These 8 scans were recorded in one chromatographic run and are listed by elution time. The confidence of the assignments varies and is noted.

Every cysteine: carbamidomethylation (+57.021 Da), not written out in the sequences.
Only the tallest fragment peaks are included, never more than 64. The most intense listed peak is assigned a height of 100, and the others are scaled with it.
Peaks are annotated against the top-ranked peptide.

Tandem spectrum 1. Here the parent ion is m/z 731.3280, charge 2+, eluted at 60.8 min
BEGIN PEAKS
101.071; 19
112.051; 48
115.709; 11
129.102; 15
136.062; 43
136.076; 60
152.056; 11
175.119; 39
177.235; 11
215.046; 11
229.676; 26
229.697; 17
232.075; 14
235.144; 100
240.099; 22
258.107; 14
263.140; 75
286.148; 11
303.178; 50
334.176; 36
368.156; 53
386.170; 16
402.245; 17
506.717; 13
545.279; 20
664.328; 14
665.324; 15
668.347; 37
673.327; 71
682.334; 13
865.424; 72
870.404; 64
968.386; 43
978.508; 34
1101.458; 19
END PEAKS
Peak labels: y8-H3PO4 865.42, b3-H2O 368.16, y2 303.18, y1 175.12, y5 668.35, y9-H3PO4 978.51, b2-H2O 240.10, immonium Q 101.07, y3 402.25, b3 386.17, b2 258.11, parent-H3PO4^2 682.33, y2-NH3 286.15
Candidate peptides:
#1 EQQLGS[Phospho]AHEVQR | 99%

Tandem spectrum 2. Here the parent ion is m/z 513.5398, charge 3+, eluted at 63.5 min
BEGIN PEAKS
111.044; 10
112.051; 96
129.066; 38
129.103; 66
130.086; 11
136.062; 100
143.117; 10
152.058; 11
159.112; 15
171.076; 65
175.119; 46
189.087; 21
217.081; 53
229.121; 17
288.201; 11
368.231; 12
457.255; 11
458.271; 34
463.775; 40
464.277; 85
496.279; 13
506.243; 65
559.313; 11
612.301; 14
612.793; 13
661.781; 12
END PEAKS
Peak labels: y8^2 506.24, b2 217.08, y1 175.12, a2 189.09, y2 288.20, y8-H3PO4^2 457.26
Candidate peptides:
#1 TDGSS[Phospho]PPHS[Phospho]PQLR | 70%
#2 TDGS[Phospho]SPPHS[Phospho]PQLR | 15%
#3 another sequence or form | 15%
The peaks do not settle the modification site.

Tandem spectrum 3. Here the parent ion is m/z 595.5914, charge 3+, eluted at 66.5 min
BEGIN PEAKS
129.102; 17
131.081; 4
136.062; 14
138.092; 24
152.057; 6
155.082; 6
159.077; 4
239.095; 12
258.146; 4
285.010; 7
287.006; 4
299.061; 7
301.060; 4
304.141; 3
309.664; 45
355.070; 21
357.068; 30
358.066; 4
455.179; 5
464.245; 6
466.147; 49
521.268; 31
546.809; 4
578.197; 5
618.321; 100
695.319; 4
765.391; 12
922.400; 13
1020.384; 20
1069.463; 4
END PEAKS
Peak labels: y6 618.32, y6^2 309.66, y5 521.27, b10 1020.38, b10-H3PO4 922.40, y7 765.39, int(PG) 155.08, y4 464.25, a2 131.08, b11-H3PO4 1069.46, b2 159.08
Candidate peptides:
#1 SAS[Phospho]PHSTSGQFPGTSTR | 55%
#2 SASPHSTS[Phospho]GQFPGTSTR | 15%
#3 SASPHS[Phospho]TSGQFPGTSTR | 10%
#4 SASPHST[Phospho]SGQFPGTSTR | 10%
The peaks do not settle the modification site.

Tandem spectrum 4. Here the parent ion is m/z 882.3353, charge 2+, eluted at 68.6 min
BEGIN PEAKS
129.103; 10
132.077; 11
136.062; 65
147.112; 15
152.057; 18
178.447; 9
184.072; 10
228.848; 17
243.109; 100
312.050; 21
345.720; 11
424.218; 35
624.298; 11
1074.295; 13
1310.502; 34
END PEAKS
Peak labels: b3 243.11, y3 424.22, y11-H3PO4 1310.50, y1 147.11, y5 624.30, y1-H2O 129.10
Candidate peptides:
#1 GGQIDES[Phospho]DEEAEYNK | 90%

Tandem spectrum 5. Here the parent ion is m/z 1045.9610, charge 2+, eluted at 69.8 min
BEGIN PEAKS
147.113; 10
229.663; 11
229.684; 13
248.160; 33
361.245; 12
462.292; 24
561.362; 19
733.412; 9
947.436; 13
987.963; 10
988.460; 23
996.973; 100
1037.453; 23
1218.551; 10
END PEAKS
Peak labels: parent-H3PO4^2 996.97, y2 248.16, y4 462.29, parent-NH3^2 1037.45, y5 561.36, b10 947.44, y3 361.25, y12-H3PO4 1218.55, y1 147.11, y7 733.41
Candidate peptides:
#1 TSSGSLNKGDS[Phospho]EDGDVTLTK | 85%
#2 another sequence or form | 15%

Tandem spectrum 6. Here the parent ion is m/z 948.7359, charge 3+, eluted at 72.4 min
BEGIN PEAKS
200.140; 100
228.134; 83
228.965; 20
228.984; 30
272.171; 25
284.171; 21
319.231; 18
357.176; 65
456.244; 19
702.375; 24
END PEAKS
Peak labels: a2 200.14, b2 228.13, b3 357.18, y2 284.17, b4 456.24
Candidate peptides:
#1 NLEVVDEEQEDGKS[Phospho]ENGS[Phospho]AKIEHK | 60%
#2 another sequence or form | 40%

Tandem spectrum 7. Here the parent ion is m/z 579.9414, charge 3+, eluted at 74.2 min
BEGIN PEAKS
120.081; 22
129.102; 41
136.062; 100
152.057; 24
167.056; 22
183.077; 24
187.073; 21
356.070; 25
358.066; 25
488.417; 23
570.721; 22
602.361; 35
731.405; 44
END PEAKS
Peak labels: y6 731.41, y5 602.36, b2 187.07
Candidate peptides:
#1 DAS[Phospho]PEKTPTESVQLR | 30%
#2 DASPEKT[Phospho]PTESVQLR | 30%
#3 another sequence or form | 40%
The peaks do not settle the modification site.

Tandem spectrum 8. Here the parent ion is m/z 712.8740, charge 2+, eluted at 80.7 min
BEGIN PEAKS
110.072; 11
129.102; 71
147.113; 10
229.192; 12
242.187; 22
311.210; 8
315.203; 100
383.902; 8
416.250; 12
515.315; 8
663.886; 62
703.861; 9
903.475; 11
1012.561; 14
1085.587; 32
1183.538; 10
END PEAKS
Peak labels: y3 315.20, y1-H2O 129.10, parent-H3PO4^2 663.89, y11-H3PO4 1085.59, b2 242.19, b10-H3PO4 1012.56, y4 416.25, y9 903.48, y1 147.11, y11 1183.54, parent-H2O^2 703.86, b3-H3PO4 311.21, y5 515.32
Candidate peptides:
#1 KIS[Phospho]ITATDVTPAK | 90%

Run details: Sample: Caenorhabditis elegans. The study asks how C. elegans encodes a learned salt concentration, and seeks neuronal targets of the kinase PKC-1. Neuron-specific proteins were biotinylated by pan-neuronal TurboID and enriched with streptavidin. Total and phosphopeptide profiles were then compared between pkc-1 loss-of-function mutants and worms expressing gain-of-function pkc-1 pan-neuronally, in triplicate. The sample: material: whole animals, neuronal proteins labelled by TurboID; genotype: pkc-1(nj3) loss of function; pan-neuronal TurboID; time: young adult; extract: streptavidin-enriched proteins, phosphopeptides. The digest was prepared with trypsin. Instrument: Q Exactive HF (fragmentation by HCD).